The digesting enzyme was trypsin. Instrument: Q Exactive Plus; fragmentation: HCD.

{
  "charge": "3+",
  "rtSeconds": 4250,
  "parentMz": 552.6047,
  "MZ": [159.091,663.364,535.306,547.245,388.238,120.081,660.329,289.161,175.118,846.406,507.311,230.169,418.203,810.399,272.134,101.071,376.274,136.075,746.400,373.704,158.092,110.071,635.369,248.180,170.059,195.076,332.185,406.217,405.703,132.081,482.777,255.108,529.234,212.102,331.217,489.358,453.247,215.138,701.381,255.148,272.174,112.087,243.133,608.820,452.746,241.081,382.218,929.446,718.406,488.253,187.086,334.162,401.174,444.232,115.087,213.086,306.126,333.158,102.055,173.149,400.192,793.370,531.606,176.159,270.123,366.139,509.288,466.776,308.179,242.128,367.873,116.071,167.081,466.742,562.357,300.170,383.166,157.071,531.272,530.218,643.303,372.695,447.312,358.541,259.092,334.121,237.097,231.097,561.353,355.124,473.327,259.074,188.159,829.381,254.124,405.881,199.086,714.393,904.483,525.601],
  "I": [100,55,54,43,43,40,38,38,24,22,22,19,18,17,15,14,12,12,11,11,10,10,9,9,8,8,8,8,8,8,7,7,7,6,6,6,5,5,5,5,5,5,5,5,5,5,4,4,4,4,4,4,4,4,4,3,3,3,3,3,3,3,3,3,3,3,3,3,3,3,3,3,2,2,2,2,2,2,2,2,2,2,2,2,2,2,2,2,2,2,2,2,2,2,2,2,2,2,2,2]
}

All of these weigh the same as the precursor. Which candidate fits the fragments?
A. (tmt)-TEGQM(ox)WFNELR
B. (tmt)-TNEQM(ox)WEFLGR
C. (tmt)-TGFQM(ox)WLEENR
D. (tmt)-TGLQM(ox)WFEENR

C; (tmt)-TGFQM(ox)WLEENR. For the b and y ions, the match counts are 2 for A, 2 for B, 11 for C and 6 for D.

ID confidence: almost certain, 99%
Annotation: 101.071 [Q immonium] | 102.055 [E immonium] | 112.087 [R-NH3 immonium] | 120.081 [F immonium] | 158.092 [y1-NH3] | 159.091 [W immonium] | 175.118 [y1] | 215.138 [int LE-CO] | 230.169 [intact tag] | 231.097 [int EE-CO] | 241.081 [int EE-H2O] | 243.133 [int LE] | 259.092 [int EE] | 272.134 [y2-NH3] | 272.174 [int WL-CO] | 289.161 [y2] | 300.170 [int WL] | 306.126 [int M(ox)W-CO] | 331.217 [b1] | 334.121 [int M(ox)W] | 388.238 [b2] | 400.192 [y3-H2O] | 401.174 [y3-NH3] | 418.203 [y3] | 507.311 [a3] | 529.234 [y4-H2O] | 530.218 [y4-NH3] | 531.272 [precursor-CH4SO+++] | 531.606 [precursor-CH4SO+++ M+1] | 535.306 [b3] | 547.245 [y4] | 635.369 [a4] | 643.303 [y5-NH3] | 660.329 [y5] | 663.364 [b4] | 746.400 [b5-CH4SO] | 793.370 [b5-NH3] | 810.399 [b5] | 829.381 [y6-NH3] | 846.406 [y6] | 929.446 [y7-CH4SO]